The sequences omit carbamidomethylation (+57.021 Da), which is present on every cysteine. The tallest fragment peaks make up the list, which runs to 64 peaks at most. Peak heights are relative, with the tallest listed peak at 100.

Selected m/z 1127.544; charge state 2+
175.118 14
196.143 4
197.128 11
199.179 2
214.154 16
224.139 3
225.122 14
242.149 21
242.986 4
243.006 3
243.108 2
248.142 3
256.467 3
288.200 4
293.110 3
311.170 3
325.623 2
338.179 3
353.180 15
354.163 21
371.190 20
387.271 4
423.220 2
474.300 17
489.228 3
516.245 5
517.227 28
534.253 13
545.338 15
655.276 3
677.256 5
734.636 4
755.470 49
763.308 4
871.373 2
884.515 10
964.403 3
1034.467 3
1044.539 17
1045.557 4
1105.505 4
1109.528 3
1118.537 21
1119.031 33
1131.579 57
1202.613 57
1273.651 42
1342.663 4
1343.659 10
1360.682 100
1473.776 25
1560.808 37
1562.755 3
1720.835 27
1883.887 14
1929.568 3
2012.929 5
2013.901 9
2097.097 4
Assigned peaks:
y(1) +R 175.118
y(2) +L 288.200
y(3) +V 387.271
y(4) +S 474.300
y(5) +A 545.338
y(7) +PL 755.470
y(8) +E 884.515
y(9) +C 1044.539
y(10) +S 1131.579
y(11) +A 1202.613
y(12) +A 1273.651
y(13) +S 1360.682
y(14) +L 1473.776
y(15) +S 1560.808
y(16) +C 1720.835
y(17) +Y 1883.887
y(18) +E 2012.929
b(2) +QL 242.149
b(3) +E 371.190
b(4) +Y 534.253
y(13)-H2O 1342.663
y(13)-NH3 1343.659
b(2)-H2O 224.139
b(2)-NH3 225.122
b(3)-H2O 353.180
b(3)-NH3 354.163
b(4)-H2O 516.245
b(4)-NH3 517.227
b(5)-NH3 677.256
b(6)-H2O 763.308
b(8)-NH3 964.403
b(9)-H2O 1034.467
b(10)-H2O 1105.505
a(2) 214.154
precursor-H2O(2+) 1118.537
precursor-NH3(2+) 1119.031
internal EY 293.110
Sequence: QLEYCSLSAASCEPLASVLR
Probability: 99%
Bond coverage: 17 of 19
From protein: Ribonuclease inhibitor (RNH1, P13489)
Protein positions: 148-167
Protein's organism: Homo sapiens
Measured neutral mass: 2253.073 Da
Order taken from the database: Q1-L2, P14-L15

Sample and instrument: Biological source: Homo sapiens. Sample details: run type: fraction series; material: primary fibroblasts, quiescent; genotype: mixed 1:1: Atg5 knockout and wild type with vector; method: SILAC 13C6 Arg/Lys heavy (wild type) vs light (Atg5-/-), high-pH fractionation, Q Exactive; silac mix: heavy wild type plus vector, light Atg5-/-; fraction: fraction 5. Fragmented using HCD.